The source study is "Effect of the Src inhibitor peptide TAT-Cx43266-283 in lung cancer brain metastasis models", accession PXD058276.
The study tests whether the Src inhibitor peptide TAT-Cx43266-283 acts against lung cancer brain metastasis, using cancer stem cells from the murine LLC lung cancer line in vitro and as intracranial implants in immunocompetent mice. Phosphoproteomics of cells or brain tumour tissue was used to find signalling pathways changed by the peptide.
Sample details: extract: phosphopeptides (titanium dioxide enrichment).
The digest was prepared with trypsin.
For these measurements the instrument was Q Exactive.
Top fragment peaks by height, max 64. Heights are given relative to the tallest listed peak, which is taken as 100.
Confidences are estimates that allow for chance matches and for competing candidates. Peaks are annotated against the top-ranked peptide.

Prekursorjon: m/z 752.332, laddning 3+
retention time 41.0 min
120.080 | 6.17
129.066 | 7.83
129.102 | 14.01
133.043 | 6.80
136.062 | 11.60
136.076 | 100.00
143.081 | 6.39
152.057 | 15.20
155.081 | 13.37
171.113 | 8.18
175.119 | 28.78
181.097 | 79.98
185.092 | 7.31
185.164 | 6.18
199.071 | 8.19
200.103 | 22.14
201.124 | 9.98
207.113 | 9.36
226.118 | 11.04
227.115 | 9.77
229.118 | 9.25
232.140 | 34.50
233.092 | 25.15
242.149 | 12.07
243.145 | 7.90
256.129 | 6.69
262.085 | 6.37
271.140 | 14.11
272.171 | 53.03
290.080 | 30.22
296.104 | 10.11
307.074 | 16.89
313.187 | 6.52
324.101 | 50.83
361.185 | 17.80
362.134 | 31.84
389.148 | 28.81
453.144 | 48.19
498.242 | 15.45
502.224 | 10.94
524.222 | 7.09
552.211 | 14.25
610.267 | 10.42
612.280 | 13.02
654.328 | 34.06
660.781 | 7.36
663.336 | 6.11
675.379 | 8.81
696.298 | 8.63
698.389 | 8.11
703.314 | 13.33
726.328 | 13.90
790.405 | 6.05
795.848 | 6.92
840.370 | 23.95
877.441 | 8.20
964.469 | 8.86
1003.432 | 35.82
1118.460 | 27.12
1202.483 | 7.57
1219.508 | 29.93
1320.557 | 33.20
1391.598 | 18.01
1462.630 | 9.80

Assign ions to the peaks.
129.066 int. GA | 133.043 imm C(cam) | 136.076 imm Y | 143.081 int. AA | 171.113 int. LG | 175.119 y1 | 181.097 y3++ | 200.103 int. GAA | 201.124 int. EV-CO | 229.118 int. EV | 232.140 y2 | 242.149 int. LGA | 262.085 int. C(cam)E-CO | 271.140 int. GAAA | 290.080 int. C(cam)E | 296.104 a2 | 313.187 int. LGAA | 324.101 b2 | 361.185 y3 | 389.148 int. C(cam)EV | 453.144 b3 | 498.242 y4 | 502.224 y8++ | 552.211 b4 | 612.280 y5 | 660.781 y11++ | 696.298 y12++ | 726.328 y6 | 795.848 y15++ | 840.370 y7 | 1003.432 y8 | 1118.460 y9 | 1202.483 y10-NH3 | 1219.508 y10 | 1320.557 y11 | 1391.598 y12 | 1462.630 y13

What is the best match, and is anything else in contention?
YC(cam)EVLGAAATTDYNNNHEGR
Conf.: almost certain, 99%

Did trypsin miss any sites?
None present.